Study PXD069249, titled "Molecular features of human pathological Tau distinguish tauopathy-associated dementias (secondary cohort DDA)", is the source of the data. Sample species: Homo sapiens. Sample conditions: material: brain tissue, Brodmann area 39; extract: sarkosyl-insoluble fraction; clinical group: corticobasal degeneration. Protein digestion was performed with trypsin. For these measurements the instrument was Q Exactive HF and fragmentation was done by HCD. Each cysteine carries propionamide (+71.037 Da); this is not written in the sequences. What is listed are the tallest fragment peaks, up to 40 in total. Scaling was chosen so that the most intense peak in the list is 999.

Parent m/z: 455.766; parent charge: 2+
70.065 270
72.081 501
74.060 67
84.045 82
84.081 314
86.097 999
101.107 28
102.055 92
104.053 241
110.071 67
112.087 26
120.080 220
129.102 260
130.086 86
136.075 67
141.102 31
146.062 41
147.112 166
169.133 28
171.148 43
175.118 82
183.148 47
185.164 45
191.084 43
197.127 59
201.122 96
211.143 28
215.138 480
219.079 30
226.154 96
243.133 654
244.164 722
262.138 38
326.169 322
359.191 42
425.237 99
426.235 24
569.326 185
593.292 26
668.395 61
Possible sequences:
- ELPLVPDK (fairly high)
Elemental formula: C42H71N9O13
Calculated mass: 909.5171 Da
Bond coverage: 4 of 7
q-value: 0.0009
Organism: Homo sapiens
Stretches of unproven order: E1-L2, P3-V5
Identified fragments: 86.097 (imm L/I), 243.133 (b2), 72.081 (imm V), 215.138 (a2), 84.081 (imm K-NH3), 70.065 (imm P), 129.102 (y1-H2O), 147.112 (y1), 425.237 (LVPD internal), 102.055 (a1), 130.086 (y1-NH3), 84.045 (imm E-H2O), 668.395 (y6), 197.127 (VP internal), 183.148 (LP-CO internal), 359.191 (y3), 262.138 (y2), 211.143 (LP internal), 169.133 (VP-CO internal), 101.107 (imm K)